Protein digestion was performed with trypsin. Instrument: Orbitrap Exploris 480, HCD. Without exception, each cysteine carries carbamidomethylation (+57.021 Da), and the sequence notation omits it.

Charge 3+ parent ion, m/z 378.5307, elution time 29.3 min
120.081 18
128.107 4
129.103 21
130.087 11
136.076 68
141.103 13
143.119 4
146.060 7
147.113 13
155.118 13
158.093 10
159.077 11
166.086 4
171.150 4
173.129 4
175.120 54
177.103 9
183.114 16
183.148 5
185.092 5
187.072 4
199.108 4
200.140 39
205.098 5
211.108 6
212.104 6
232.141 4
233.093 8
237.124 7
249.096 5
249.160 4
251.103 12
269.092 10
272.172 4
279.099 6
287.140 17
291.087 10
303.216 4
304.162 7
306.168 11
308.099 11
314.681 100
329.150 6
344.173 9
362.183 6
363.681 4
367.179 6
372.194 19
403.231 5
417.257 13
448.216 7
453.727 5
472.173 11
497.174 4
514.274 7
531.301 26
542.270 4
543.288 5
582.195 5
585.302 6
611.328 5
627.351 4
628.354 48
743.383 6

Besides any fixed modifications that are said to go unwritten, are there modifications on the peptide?
Modifications to report: none.

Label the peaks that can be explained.
Imm-Y (136.076) | y1-17 (158.093) | y1 (175.120) | a2 (200.140) | b2-17 (211.108) | internal PN (212.104) | internal YD-28 (251.103) | internal YD (279.099) | y2 (303.216) | y5-17^2+ (306.168) | y5^2+ (314.681) | y6-17^2+ (363.681) | y6^2+ (372.194) | y3 (417.257) | y7^2+ (453.727) | y4-17 (514.274) | y4 (531.301) | y5-17 (611.328) | y5 (628.354) | y6 (743.383)

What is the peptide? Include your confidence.
NLYDPNNKR [90%]

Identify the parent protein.
Upstream activation factor subunit spp27 (A0A8R1WPH4), residues 174 to 182 (shared; other genes: 1).

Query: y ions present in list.
y1, y2, y3, y4, y5, y6 and y7.

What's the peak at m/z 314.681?
Identity of m/z 314.681: y5^2+ - the last 5 residues (PNNKR), charge 2+.

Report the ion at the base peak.
The peak at m/z 314.681 is the ion y5^2+, which here means the last 5 residues (PNNKR), charge 2+.